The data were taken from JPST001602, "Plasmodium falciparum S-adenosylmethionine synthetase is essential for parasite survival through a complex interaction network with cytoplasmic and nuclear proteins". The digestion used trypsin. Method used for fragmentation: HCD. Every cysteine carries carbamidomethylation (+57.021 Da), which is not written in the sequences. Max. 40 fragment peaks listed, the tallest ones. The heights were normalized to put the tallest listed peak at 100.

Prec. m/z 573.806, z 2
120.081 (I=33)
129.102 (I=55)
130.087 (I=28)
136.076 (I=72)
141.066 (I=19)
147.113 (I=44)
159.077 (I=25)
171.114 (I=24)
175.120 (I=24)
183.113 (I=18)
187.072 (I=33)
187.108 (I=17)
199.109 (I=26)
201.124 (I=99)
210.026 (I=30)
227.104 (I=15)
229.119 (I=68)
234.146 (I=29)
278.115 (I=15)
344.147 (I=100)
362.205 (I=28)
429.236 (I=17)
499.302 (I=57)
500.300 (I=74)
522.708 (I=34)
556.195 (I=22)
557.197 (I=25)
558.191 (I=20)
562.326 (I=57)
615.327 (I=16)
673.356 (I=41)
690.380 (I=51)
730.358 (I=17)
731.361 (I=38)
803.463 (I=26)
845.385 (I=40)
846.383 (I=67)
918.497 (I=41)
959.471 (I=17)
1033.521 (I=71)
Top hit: IDDIQSIQSK [99%]
Modifications: none
Molecular formula: C48H83N13O19
Calculated monoisotopic mass: 1145.5928 Da
Explained intensity: 48%
Bond coverage: 8 of 9
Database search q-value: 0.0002
Order taken from the database: S6-I7
Ions assigned: 129.102: y1-H2O | 130.087: y1-NH3 | 147.113: y1 | 201.124: a2 | 229.119: b2 | 234.146: y2 | 344.147: b3 | 362.205: y3 | 562.326: y5 | 673.356: y6-NH3 | 690.380: y6 | 803.463: y7 | 918.497: y8 | 1033.521: y9